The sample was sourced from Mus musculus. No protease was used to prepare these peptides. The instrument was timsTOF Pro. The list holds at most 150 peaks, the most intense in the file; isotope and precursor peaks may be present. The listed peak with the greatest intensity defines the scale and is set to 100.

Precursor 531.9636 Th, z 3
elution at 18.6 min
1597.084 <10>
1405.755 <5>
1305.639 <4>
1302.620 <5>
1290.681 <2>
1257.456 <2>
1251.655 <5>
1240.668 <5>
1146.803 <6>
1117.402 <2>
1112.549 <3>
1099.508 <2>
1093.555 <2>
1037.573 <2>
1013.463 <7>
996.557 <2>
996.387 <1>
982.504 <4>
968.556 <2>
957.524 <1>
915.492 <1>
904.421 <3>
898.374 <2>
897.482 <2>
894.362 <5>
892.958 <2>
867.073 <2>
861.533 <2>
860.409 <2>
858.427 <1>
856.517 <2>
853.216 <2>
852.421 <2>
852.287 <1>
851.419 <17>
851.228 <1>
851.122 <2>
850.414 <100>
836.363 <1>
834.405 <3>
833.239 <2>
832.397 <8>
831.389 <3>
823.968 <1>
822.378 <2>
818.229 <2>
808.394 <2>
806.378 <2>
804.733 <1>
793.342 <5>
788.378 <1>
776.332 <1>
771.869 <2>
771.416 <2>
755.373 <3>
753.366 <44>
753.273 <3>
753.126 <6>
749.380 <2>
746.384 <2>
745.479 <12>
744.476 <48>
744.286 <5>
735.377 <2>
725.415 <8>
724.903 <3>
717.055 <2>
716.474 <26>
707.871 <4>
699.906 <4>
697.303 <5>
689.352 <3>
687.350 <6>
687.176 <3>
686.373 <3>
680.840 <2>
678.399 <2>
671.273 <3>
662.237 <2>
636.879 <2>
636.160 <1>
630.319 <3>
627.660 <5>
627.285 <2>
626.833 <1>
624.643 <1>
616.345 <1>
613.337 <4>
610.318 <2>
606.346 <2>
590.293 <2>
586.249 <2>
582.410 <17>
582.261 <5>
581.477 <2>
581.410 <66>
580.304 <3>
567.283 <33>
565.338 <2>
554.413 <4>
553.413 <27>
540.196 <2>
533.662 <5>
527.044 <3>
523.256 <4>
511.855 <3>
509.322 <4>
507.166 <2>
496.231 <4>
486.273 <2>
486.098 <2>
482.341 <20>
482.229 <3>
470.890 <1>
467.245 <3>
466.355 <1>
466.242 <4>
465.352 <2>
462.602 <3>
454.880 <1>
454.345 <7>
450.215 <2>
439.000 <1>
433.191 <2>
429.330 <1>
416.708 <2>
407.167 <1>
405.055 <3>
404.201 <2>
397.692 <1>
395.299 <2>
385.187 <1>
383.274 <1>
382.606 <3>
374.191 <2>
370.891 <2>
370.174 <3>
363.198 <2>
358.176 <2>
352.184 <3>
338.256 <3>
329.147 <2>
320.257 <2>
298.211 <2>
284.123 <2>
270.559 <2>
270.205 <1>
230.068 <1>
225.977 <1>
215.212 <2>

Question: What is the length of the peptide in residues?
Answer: Residue count: 12.

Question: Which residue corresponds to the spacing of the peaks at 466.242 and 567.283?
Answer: That is a gap of 101.041, so it matches threonine (T) (residue mass 101.048).

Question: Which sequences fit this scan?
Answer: RLLVVYPWTQRY, probability 0.99

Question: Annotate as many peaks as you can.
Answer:
- y3 +QRY, 466.242
- y4 +T, 567.283
- y5 +W, 753.366
- y6 +P, 850.414
- y7 +Y, 1013.463
- y8 +V, 1112.549
- b3 +RLL, 383.274
- b4 +V, 482.341
- b5 +V, 581.410
- b6 +Y, 744.476
- y6-H2O, 832.397
- y6-H2O++, 416.708
- a4, 454.345
- a5, 553.413
- a6, 716.474
- int PWT, 385.187
- a5 13C, 554.413
- b5 13C, 582.410
- b6 13C, 745.479
- y6 13C, 851.419
- y6 13C2, 852.421

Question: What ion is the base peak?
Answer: m/z: 850.414 | Ion: y6 | Description: the last 6 residues (PWTQRY), charge 1+

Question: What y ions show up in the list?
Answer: y3, y4, y5, y6, y7 and y8.

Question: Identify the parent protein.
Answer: Hemoglobin subunit beta-2 (Hbb-b2, P02089), residues 31 to 42 (shared; other genes: 6).